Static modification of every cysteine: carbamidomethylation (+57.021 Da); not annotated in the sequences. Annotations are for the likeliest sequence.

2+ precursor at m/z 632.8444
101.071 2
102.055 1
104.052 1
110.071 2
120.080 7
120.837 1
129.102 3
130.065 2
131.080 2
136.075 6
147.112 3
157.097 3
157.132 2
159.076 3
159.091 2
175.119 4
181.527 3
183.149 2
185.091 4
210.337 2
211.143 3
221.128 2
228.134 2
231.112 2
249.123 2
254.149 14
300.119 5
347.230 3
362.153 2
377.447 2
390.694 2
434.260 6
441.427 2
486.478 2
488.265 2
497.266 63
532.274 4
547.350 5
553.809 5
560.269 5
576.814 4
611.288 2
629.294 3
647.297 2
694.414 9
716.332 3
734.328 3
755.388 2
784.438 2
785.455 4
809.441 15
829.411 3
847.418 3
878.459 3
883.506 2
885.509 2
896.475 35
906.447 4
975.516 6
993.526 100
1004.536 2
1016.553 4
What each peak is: 147.112 [y1 +K] | 347.230 [y3 +SL] | 434.260 [y4 +S] | 547.350 [y5 +L] | 694.414 [y6 +F] | 809.441 [y7 +D] | 896.475 [y8 +S] | 993.526 [y9 +P] | 497.266 [y9²⁺] | 553.809 [y10²⁺ +L] | 159.076 [b2 +AS] | 129.102 [y1-H2O] | 878.459 [y8-H2O] | 975.516 [y9-H2O] | 488.265 [y9-H2O²⁺] | 254.149 [b3-H2O] | 131.080 [a2] | 157.097 [internal-PS-CO] | 183.149 [internal-LP-CO] | 185.091 [internal-PS] | 211.143 [internal-LP] | 300.119 [internal-PSD] | 560.269 [internal-PSDFL] | 120.080 [immonium F]
Best match: ASLPSDFLSSLK
Match probability: 99%
Modified residues: none
Elemental formula: C57H93N13O19
Mass error: +2.5 ppm
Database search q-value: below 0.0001
Taxon: Toxoplasma gondii
Neutral mass: 1263.674 Da

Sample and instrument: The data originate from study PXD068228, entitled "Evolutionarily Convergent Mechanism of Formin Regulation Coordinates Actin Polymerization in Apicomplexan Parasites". The material is from Toxoplasma gondii ME49. Protease: trypsin. MS instrument: Orbitrap Eclipse.